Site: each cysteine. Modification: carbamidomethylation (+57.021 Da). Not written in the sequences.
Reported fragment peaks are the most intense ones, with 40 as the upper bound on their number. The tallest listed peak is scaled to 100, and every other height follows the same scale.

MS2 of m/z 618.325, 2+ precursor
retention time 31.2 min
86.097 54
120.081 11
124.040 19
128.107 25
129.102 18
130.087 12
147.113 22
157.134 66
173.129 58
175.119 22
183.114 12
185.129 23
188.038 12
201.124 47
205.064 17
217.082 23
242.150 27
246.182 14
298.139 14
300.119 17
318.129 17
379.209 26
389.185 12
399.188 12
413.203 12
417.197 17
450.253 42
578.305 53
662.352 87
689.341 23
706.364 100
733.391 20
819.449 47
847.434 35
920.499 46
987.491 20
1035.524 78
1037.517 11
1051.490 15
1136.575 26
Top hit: VTDTLQQAGFR (prob. 0.99)
Mods: none
Monoisotopic mass: 1234.6306 Da
Intensity explained: 58%
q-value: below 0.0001
Order taken from the database: Q7-A8, G9-F10
Marked peaks: 86.097 imm(L/I), 120.081 imm(F), 173.129 a2, 175.119 y1, 183.114 b2-H2O, 201.124 b2, 217.082 internal-TD, 298.139 b3-H2O, 300.119 internal-TDT-H2O, 318.129 internal-TDT, 379.209 y3, 399.188 b4-H2O, 417.197 b4, 578.305 y5, 689.341 y6-NH3, 706.364 y6, 819.449 y7, 920.499 y8, 1035.524 y9, 1136.575 y10
Looks chimeric with: ALGM(ox)NAPDGFVK [z=2] - 147.113 y1, 185.129 b2, 242.150 b3, 246.182 y2, 389.185 b4, 662.352 y6, 733.391 y7, 847.434 y8, 1051.490 y10

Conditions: Sampled organism(s): Burkholderia sp. H5.7(2011). The peptides result from digestion with trypsin. The instrument used was Q Exactive.